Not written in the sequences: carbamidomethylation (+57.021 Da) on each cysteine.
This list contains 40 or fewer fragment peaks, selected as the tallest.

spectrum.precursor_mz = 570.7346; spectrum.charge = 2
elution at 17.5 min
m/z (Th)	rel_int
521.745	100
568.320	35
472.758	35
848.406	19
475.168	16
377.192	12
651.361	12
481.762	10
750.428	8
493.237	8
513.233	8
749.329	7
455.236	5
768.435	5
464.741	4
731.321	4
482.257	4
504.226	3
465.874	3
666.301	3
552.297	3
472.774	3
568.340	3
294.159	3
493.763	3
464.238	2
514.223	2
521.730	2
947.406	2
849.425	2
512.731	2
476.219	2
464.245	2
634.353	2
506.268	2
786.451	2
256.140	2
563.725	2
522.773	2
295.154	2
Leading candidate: GHVT[+79.9663]PNLS[+79.9663]R (near certain, 99%)
Modifications: phosphorylation on T4 and phosphorylation on S8
Calculated mass: 1139.4526 Da
Mass error: +1.8 ppm
From protein: Protein Aster-A (GRAMD1A, Q96CP6)
Peak assignments:
b3: 294.159
b4-H3PO4: 377.192
b4: 475.168
y8-H3PO4²⁺: 493.237
p-H3PO4²⁺: 521.745
y5-H3PO4: 568.320
y5: 666.301
y6-H3PO4: 749.329
y7-H3PO4: 848.406

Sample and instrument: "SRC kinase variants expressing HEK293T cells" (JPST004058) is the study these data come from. The sample was prepared from Homo sapiens. Sample conditions: strain: HEK293T; material: cell lysate; extract: TiO2 phosphopeptide enrichment. The enzyme used for digestion was trypsin.